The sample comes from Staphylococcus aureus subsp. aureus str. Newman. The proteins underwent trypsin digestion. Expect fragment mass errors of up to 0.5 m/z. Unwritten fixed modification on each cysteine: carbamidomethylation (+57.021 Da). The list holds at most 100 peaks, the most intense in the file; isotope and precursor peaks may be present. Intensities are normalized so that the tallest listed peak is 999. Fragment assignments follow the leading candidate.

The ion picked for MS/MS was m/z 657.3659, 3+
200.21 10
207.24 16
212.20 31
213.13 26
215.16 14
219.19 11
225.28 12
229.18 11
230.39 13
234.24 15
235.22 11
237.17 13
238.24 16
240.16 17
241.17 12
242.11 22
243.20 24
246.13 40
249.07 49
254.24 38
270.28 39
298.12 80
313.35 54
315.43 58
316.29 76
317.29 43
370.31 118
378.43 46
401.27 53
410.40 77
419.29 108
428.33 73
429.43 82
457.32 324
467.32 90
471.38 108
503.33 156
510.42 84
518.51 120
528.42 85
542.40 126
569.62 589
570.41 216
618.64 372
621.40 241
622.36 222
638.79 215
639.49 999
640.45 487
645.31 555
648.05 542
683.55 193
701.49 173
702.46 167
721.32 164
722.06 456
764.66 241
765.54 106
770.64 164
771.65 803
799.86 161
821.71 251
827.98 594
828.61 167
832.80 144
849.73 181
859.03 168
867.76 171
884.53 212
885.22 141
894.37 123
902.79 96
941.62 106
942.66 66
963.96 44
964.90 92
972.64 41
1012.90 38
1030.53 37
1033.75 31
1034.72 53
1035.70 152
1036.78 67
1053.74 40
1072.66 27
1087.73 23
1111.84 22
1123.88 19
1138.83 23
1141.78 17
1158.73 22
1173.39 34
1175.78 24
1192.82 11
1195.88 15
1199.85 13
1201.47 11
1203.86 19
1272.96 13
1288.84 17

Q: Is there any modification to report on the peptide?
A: Yes, it has a heavy SILAC label on R5 and a heavy SILAC label on K17.

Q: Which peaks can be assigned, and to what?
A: 254.24 -> y2; 771.65 -> y13++; 428.33 -> b4; 1175.78 -> b10; 859.03 -> b15++; 645.31 -> y11++ or b11++

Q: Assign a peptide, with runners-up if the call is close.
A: SLINR(+10)SLSFFNQIGEVK(+8)
Est. probability: 0.95

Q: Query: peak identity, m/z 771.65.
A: The annotation at m/z 771.65 is y13++, which stands for the last 13 residues (RSLSFFNQIGEVK), charge 2+.

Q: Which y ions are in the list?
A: y2 and y13.

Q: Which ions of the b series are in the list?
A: b4, b10 and b15.